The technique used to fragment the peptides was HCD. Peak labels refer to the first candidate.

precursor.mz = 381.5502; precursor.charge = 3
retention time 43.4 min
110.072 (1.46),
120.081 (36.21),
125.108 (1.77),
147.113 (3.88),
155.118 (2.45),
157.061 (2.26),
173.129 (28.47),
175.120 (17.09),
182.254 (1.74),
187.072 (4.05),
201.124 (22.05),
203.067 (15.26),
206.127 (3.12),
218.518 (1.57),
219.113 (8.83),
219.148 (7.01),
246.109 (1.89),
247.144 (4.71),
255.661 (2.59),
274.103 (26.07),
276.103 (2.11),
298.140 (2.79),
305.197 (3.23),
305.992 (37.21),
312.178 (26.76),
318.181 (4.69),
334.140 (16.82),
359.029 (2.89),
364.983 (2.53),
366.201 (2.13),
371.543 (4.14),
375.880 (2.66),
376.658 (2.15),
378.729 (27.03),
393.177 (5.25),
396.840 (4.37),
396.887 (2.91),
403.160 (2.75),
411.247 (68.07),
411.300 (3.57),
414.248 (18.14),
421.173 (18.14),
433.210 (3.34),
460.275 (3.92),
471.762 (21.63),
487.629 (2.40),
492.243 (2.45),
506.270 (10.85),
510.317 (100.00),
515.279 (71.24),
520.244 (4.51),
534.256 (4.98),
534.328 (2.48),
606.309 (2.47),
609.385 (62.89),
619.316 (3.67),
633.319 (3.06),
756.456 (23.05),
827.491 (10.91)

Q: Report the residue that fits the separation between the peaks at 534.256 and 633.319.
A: The spacing comes out at 99.063. That corresponds to valine (V), residue mass 99.068.

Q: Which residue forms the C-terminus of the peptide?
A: Residue: arginine (R).

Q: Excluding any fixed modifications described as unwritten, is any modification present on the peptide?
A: No modification to report.

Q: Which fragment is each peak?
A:
- 175.12: y1
- 312.18: y2
- 411.25: y3
- 206.13: y3²⁺
- 510.32: y4
- 255.66: y4²⁺
- 609.39: y5
- 305.20: y5²⁺
- 756.46: y6
- 378.73: y6²⁺
- 827.49: y7
- 414.25: y7²⁺
- 471.76: y8²⁺
- 515.28: y9²⁺
- 201.12: b2
- 534.26: b5
- 633.32: b6
- 247.14: y4-NH3²⁺
- 506.27: y9-H2O²⁺
- 298.14: b3-H2O
- 173.13: a2
- 187.07: int DA
- 203.07: int SD
- 219.11: int AF
- 274.10: int SDA
- 318.18: int AFV
- 334.14: int DAF
- 421.17: int SDAF
- 433.21: int DAFV
- 110.07: immonium H
- 120.08: immonium F

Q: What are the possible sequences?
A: LSDAFVVVHR, 0.99

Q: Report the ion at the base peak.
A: The identity of the m/z 510.317 peak is y4: the last 4 residues (VVHR), charge 1+.